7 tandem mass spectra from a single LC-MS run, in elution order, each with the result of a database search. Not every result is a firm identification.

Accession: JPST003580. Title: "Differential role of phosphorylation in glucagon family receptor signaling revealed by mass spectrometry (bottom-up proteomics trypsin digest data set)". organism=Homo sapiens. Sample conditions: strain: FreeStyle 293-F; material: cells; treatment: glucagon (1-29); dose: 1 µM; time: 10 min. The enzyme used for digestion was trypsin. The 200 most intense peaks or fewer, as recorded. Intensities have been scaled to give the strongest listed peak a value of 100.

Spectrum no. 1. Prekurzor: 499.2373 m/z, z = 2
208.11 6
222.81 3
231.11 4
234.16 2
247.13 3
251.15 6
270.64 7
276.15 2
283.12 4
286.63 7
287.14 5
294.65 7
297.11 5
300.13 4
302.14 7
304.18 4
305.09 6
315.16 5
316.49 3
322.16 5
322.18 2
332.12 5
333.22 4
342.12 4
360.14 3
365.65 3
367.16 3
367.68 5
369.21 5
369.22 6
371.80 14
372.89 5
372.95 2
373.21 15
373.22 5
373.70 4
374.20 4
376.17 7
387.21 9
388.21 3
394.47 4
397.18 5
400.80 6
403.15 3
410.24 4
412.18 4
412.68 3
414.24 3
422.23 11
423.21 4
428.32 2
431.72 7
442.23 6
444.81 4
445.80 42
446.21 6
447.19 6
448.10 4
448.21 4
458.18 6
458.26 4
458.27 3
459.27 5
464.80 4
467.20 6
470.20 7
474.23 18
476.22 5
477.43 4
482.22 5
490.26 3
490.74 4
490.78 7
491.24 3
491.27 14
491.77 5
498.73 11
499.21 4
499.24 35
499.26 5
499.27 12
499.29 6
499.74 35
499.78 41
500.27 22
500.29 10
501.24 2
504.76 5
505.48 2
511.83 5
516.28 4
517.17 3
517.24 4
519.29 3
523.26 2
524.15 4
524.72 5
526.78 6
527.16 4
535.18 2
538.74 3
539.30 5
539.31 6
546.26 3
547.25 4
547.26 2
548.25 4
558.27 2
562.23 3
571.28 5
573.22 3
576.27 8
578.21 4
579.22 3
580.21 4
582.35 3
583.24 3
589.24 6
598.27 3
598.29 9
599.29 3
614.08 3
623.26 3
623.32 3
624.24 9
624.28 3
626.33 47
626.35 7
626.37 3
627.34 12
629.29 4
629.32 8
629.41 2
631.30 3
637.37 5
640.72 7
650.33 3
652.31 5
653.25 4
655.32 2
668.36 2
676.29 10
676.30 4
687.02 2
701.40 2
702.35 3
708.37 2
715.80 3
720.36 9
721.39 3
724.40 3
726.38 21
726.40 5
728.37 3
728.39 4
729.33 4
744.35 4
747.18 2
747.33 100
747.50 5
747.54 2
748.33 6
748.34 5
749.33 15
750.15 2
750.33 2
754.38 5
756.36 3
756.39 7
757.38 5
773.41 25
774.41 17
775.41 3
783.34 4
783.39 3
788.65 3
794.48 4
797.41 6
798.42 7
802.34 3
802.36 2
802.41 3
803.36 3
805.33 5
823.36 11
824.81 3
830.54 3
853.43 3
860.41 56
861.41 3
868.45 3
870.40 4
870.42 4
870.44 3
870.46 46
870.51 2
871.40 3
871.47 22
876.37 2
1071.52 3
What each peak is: 547.25 = y4, 676.29 = y5 +E, 747.33 = y6 +A, 860.41 = y7 +I, 823.36 = b7, 412.18 = b7²⁺, 304.18 = b3-H2O, 499.24 = precursor²⁺, 861.41 = y7 iso1
Best candidate: HIAEE(cam)ADR (prob. 0.40); else HIAEEAD(cam)R (prob. 0.35)
The fragments leave the site open.

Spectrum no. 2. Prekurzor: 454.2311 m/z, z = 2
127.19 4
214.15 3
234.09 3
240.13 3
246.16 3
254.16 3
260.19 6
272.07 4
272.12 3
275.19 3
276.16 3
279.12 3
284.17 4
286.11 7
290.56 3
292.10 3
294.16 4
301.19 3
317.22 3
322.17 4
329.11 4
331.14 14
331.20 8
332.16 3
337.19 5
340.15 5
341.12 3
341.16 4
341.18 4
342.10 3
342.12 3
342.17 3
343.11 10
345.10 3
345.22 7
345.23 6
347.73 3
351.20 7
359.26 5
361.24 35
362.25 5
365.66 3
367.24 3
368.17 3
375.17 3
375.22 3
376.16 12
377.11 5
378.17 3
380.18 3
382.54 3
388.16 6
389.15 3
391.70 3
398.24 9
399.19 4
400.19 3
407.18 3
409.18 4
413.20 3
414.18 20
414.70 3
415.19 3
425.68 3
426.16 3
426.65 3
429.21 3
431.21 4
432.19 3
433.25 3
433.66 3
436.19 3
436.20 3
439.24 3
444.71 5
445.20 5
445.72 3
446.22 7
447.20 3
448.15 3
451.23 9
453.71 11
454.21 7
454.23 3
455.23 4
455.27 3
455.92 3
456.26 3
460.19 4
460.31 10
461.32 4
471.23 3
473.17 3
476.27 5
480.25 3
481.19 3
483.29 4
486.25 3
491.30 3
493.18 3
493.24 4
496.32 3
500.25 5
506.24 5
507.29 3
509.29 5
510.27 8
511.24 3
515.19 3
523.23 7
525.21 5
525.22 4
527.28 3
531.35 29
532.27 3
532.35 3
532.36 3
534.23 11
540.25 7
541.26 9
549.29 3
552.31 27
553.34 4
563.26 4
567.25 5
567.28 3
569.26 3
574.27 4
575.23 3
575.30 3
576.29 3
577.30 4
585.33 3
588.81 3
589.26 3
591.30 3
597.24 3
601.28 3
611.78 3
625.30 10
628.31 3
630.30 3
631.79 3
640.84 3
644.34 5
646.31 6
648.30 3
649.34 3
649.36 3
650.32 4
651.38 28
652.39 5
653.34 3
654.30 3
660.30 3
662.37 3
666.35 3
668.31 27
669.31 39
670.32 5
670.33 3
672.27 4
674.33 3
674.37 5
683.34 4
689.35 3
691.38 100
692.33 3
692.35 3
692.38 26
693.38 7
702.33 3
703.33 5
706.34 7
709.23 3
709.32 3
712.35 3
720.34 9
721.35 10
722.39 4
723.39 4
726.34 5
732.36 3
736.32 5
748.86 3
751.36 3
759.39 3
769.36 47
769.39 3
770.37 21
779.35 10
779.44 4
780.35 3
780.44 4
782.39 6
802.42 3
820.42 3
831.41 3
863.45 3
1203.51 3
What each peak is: 260.19 = y2 +LK, 361.24 = y3 +T, 460.31 = y4 +V, 531.35 = y5 +A, 691.38 = y6 +C(cam), 820.42 = y7 +E, 377.11 = b3 +SEC(cam), 448.15 = b4 +A, 337.19 = y6-H2O²⁺, 802.42 = y7-H2O, 445.72 = precursor-NH3²⁺, 454.23 = precursor²⁺, 331.14 = int(C(cam)AV), 432.19 = int(C(cam)AVT), 362.25 = y3 iso1, 461.32 = y4 iso1, 532.36 = y5 iso1, 692.38 = y6 iso1, 693.38 = y6 iso2
Best candidate: SEC(cam)AVTLK (prob. 0.95)
Protein's organism: Homo sapiens

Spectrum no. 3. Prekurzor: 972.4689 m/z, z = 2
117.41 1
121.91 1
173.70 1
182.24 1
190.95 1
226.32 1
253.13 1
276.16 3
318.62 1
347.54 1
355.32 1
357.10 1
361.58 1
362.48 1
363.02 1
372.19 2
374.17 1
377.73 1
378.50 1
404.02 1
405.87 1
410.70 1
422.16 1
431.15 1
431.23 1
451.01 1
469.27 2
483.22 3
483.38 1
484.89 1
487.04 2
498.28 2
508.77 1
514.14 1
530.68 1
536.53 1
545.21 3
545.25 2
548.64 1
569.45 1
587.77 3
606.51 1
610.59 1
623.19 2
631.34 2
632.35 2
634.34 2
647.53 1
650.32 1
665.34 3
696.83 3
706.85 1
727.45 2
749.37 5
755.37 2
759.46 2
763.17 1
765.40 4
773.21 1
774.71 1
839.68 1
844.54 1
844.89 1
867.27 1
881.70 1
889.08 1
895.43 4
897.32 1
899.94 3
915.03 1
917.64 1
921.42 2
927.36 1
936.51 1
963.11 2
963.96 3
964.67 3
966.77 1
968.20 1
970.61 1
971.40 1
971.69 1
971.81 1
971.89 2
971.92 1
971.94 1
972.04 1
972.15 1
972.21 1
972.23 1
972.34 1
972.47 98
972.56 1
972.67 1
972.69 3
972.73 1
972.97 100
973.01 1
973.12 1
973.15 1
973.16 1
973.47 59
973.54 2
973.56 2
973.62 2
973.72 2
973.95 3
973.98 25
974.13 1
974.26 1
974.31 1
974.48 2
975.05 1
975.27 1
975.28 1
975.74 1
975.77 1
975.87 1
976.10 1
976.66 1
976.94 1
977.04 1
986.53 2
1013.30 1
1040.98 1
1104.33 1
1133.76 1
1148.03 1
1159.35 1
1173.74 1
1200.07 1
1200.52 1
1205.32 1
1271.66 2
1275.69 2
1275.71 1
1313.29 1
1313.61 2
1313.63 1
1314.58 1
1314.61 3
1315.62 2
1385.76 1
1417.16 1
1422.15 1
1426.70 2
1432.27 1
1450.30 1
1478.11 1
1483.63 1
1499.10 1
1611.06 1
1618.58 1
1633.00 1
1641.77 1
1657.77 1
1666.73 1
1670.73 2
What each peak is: none
Best candidate: unidentified

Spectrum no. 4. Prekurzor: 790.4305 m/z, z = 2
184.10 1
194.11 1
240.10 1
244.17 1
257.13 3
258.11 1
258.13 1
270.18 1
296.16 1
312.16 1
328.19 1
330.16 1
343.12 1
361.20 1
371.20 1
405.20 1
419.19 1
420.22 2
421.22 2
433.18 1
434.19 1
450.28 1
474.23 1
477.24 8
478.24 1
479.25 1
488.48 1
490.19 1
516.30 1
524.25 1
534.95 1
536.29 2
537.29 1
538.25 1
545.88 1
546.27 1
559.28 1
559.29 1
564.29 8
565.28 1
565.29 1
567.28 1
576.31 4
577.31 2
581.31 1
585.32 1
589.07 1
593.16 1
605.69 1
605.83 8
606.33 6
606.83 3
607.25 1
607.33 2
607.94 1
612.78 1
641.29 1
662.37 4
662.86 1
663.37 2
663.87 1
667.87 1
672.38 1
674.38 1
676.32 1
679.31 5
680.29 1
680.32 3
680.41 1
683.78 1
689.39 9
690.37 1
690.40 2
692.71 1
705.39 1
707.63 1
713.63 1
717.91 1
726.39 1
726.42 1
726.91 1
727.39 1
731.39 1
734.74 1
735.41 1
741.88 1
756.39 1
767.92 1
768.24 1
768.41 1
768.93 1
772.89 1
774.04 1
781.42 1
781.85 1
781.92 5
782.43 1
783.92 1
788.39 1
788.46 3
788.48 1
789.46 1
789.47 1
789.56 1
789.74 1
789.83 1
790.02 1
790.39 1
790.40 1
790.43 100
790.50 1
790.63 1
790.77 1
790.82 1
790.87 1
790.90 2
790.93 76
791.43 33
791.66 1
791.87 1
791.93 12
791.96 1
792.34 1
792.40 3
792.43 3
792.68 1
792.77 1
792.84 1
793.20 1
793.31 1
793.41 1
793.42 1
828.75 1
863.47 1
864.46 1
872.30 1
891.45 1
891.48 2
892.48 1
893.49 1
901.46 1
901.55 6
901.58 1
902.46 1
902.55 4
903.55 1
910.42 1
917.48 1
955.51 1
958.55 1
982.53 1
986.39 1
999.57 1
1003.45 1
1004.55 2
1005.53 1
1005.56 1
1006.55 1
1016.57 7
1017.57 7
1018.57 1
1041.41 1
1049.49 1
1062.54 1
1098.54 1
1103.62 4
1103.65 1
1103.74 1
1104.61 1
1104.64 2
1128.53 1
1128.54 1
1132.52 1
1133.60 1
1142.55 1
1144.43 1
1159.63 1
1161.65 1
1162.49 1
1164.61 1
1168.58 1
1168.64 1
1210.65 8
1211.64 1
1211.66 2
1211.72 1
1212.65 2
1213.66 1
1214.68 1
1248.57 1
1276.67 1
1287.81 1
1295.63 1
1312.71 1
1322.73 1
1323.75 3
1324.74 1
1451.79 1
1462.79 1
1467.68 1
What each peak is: none
Best candidate: no reliable match

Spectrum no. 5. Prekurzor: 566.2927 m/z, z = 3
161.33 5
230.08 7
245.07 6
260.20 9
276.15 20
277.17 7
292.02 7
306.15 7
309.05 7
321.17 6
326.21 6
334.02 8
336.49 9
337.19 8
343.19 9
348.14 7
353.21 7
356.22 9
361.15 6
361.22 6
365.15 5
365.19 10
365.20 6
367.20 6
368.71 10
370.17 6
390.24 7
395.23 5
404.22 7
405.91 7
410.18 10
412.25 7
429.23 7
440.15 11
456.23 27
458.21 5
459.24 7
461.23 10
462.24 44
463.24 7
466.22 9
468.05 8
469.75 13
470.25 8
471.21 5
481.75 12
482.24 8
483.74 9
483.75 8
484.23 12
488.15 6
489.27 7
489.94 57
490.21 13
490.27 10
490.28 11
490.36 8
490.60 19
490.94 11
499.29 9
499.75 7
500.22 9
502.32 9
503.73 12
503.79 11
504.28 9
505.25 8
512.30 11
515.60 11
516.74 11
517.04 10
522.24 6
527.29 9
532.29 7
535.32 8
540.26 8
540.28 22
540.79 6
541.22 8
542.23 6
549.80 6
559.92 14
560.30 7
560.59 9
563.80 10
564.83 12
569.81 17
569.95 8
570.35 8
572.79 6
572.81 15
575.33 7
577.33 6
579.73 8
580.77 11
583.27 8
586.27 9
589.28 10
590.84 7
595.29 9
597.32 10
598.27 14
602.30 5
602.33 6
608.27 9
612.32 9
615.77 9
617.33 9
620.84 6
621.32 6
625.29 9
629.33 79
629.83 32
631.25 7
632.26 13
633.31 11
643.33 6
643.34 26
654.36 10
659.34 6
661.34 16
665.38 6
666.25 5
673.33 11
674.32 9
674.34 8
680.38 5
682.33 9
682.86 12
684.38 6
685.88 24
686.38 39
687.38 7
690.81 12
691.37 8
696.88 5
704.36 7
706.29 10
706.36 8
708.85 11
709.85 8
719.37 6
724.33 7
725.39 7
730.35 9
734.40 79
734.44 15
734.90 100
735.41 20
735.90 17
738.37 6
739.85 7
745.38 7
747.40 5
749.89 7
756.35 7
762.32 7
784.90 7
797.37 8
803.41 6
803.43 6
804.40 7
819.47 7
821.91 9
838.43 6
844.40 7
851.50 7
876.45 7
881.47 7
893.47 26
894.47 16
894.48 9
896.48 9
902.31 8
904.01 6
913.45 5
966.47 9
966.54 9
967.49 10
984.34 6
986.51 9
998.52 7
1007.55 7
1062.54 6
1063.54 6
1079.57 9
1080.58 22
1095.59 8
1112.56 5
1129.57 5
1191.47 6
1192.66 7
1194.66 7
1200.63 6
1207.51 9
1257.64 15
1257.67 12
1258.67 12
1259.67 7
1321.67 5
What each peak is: 276.15 = y2 +EK, 502.32 = y4 +LL, 665.38 = y5 +Y, 893.47 = y7 +NN, 503.79 = y8²⁺ +I, 1200.63 = y10 +GH, 1257.67 = y11 +G, 629.33 = y11²⁺, 685.88 = y12²⁺ +I, 734.40 = y13²⁺ +P, 489.94 = y13³⁺, 230.08 = b2 +(cam)-GD, 804.40 = b8, 516.74 = b10²⁺ +NN, 598.27 = b11²⁺ +Y, 876.45 = y7-NH3, 563.80 = y9-NH3²⁺, 725.39 = y13-H2O²⁺, 589.28 = b11-H2O²⁺, 560.30 = precursor-H2O³⁺, 356.22 = int(LLE), 365.19 = int(HIN), 462.24 = int(PIGGH), 504.28 = int(NYLL), 575.33 = int(PIGGHI), 463.24 = int(PIGGH) iso1, 490.27 = y13³⁺ iso1, 629.83 = y11²⁺ iso1, 686.38 = y12²⁺ iso1, 734.90 = y13²⁺ iso1, 735.41 = y13²⁺ iso2, 894.47 = y7 iso1, 1258.67 = y11 iso1, 1259.67 = y11 iso2
Best candidate: (cam)-GDPIGGHINNYLLEK (prob. 0.70)

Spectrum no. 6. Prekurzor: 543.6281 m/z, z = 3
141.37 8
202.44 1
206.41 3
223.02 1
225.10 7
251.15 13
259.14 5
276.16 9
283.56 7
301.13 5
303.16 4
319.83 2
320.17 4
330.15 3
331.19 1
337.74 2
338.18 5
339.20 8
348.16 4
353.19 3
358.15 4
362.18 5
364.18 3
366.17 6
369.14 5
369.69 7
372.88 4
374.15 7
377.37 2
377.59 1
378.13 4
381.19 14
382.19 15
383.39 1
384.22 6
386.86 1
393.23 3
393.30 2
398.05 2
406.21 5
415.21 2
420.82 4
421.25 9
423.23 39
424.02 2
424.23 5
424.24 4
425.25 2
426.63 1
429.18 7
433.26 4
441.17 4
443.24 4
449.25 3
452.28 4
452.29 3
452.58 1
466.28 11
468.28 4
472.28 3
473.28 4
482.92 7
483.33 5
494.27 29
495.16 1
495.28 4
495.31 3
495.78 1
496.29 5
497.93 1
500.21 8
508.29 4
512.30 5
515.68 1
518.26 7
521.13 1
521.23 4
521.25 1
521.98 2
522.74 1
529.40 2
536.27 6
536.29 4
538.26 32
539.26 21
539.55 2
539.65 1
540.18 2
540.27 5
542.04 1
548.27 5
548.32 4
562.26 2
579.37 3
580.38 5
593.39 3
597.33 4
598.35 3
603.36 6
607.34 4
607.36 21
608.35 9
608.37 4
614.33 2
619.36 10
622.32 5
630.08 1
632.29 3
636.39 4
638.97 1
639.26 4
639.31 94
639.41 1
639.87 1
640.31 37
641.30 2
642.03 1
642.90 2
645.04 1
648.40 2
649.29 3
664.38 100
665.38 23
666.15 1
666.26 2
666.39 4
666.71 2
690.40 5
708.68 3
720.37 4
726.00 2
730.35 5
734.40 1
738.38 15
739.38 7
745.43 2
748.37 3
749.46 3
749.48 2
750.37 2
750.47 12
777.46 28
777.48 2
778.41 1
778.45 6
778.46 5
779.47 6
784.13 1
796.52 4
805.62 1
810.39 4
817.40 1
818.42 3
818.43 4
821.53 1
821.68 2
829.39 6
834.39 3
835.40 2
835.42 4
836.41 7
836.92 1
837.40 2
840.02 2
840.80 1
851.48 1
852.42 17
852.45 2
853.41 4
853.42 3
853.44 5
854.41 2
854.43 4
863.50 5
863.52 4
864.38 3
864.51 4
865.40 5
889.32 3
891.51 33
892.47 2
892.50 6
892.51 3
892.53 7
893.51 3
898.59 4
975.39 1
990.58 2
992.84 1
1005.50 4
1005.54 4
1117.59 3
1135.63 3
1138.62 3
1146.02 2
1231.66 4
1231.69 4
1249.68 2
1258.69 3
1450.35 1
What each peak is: 423.23 = y3 +FTR, 538.26 = y4 +D, 639.31 = y5 +T, 738.38 = y6 +V, 369.69 = y6²⁺, 852.42 = y7 +N, 1135.63 = y10 +LGI, 381.19 = b3 +(cam)-VSH, 494.27 = b4 +L, 607.36 = b5 +L, 664.38 = b6 +G, 777.46 = b7 +I, 891.51 = b8 +N, 990.58 = b9 +V, 495.78 = b9²⁺, 259.14 = y2-NH3, 406.21 = y3-NH3, 521.23 = y4-NH3, 720.37 = y6-H2O, 1005.50 = y9-NH3, 1117.59 = y10-H2O, 1231.66 = y11-NH3, 353.19 = a3, 749.46 = a7, 225.10 = int(SH), 251.15 = int(HL), 338.18 = int(SHL), 384.22 = int(GINV), 421.25 = int(HLLG), 495.28 = b4 iso1, 539.26 = y4 iso1, 608.37 = b5 iso1, 640.31 = y5 iso1, 665.38 = b6 iso1, 666.39 = b6 iso2, 853.42 = y7 iso1, 892.51 = b8 iso1, 893.51 = b8 iso2
Best candidate: (cam)-VSHLLGINVTDFTR (prob. 0.60); else VSH(cam)LLGINVTDFTR (prob. 0.15)
The fragments leave the site open.

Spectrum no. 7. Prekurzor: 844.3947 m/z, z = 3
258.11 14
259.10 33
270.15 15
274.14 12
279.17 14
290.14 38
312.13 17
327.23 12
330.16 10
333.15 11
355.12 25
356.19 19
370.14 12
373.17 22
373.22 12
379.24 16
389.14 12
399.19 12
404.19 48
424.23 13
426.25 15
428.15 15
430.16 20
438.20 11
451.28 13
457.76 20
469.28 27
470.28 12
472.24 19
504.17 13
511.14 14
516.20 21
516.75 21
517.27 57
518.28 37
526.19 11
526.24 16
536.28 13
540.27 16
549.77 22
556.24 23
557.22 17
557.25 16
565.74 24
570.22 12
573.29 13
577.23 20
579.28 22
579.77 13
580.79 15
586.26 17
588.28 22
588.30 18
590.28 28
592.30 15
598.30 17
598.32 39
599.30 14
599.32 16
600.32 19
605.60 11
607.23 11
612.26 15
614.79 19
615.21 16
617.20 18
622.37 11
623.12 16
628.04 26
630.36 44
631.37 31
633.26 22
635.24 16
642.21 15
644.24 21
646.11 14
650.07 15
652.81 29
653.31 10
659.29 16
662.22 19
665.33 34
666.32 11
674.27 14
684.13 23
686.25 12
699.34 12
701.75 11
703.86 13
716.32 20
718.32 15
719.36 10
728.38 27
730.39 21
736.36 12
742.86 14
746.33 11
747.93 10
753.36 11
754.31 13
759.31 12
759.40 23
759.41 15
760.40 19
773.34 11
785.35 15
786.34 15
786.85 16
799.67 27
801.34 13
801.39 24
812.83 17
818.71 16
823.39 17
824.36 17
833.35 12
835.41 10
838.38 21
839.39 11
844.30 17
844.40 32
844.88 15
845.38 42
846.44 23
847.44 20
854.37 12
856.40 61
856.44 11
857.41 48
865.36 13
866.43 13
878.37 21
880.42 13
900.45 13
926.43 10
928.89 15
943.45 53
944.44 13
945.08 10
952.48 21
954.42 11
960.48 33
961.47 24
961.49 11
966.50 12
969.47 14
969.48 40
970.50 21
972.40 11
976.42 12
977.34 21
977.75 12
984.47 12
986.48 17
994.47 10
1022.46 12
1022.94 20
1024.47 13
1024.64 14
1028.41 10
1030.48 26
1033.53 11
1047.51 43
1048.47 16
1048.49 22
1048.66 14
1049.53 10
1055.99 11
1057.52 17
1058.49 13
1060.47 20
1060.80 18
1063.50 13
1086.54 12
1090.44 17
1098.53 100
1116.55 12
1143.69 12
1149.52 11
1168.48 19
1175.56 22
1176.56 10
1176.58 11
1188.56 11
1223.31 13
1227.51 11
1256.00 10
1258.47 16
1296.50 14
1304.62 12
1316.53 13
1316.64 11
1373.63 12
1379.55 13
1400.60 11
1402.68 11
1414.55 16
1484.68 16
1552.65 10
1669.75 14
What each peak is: 290.14 = y2 +DR, 404.19 = y3 +N, 517.27 = y4 +L, 630.36 = y5 +L, 759.40 = y6 +E, 846.44 = y7 +S, 960.48 = y8 +N, 1047.51 = y9 +S, 1175.56 = y10 +Q, 588.28 = y10²⁺, 1304.62 = y11 +E, 652.81 = y11²⁺, 838.38 = y14²⁺ +LEE, 356.19 = b3 +(cam)-LGQ, 469.28 = b4 +L, 598.32 = b5 +E, 856.40 = b7 +EE, 969.48 = b8 +L, 1098.53 = b9 +E, 1484.68 = b12 +EEQ, 943.45 = y8-NH3, 1030.48 = y9-NH3, 579.28 = y10-H2O²⁺, 579.77 = y10-NH3²⁺, 773.34 = y13-NH3²⁺, 1022.94 = y17-H2O²⁺, 952.48 = b8-NH3, 844.40 = precursor³⁺, 330.16 = int(SEL), 518.28 = y4 iso1, 599.32 = b5 iso1, 631.37 = y5 iso1, 653.31 = y11²⁺ iso1, 760.40 = y6 iso1, 847.44 = y7 iso1, 857.41 = b7 iso1, 961.49 = y8 iso1, 1176.56 = y10 iso1, 1176.58 = y10 iso1
Best candidate: (cam)-LGQLEEELEEEQSNSELLNDR (prob. 0.70)